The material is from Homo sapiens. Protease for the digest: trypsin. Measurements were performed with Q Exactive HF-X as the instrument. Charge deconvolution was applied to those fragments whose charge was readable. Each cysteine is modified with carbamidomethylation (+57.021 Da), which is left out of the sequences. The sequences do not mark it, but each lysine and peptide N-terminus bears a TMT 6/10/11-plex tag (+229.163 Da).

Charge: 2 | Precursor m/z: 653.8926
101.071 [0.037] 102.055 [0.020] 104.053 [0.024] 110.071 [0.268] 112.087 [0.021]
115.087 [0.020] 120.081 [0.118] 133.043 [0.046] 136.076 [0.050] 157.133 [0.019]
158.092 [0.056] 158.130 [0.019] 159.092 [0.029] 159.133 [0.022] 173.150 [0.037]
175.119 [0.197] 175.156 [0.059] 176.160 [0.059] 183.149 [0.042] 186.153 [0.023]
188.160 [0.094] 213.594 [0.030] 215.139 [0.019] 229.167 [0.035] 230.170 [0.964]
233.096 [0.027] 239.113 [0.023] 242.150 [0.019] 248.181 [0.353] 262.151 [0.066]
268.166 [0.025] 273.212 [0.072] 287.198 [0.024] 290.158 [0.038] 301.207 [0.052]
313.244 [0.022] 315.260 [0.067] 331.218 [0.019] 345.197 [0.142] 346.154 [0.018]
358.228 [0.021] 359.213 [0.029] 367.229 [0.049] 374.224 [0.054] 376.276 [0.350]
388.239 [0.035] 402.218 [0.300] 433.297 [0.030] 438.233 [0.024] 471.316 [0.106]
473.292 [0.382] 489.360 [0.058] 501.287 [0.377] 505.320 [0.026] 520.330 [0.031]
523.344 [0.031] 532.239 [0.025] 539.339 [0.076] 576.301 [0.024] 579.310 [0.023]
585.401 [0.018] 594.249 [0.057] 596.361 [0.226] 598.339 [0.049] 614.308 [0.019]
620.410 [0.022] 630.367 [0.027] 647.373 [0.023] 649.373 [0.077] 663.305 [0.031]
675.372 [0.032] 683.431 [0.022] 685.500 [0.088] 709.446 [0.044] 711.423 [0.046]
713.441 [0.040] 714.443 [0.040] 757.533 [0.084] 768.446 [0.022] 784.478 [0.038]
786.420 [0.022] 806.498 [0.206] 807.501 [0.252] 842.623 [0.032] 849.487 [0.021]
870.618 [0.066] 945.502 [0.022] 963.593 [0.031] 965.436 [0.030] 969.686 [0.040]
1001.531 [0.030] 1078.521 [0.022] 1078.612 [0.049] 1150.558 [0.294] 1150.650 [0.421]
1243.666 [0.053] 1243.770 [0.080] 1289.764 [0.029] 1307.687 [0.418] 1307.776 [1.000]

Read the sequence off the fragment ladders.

A precursor at m/z 653.8926 with charge 2+ means a neutral mass of 1305.771 Da.

y ions read from the C-terminal end; the starting point is water plus a proton (19.018):
y1 376.276: +357.258 = K(+229.16)
y2 539.339: +163.063 = Y
y3 596.361: +57.022 = G
y4 709.446: +113.085 = L/I
y5 806.498: +97.052 = P
From the last y ion up to MH+: 500.28 = maybe D + R, after taking off the terminal +229.16; order not shown

b fragments, read from the N-terminus, starting with one proton (1.007):
b1 345.197: +344.190 = D with the terminal +229.16
b2 402.218: +57.021 = G
b3 501.287: +99.069 = V
b4 598.339: +97.052 = P
b5 711.423: +113.084 = L/I
b6 768.446: +57.023 = G
From: last b ion; to: whole peptide (MH+ - H2O); difference: 520.32 = maybe K(+229.16) + Y; order not shown

Peptide matched to the spectrum: DGVPIGYK, computed mass 1305.770 Da. The steps do not tell L from I, so the letters chosen there are not shown by the ladders.

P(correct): 0.99
Interpreted peaks: y1 +K (376.276), y2 +Y (539.339), y3 +G (596.361), y4 +I (709.446), y5 +P (806.498), b1 +D (345.197), b2 +G (402.218), b3 +V (501.287), b4 +P (598.339), b5 +I (711.423), b6 +G (768.446), a2 (374.224), a3 (473.292), a5 (683.431), internal PIG (268.166), imm Y (136.076), tag ion (230.170)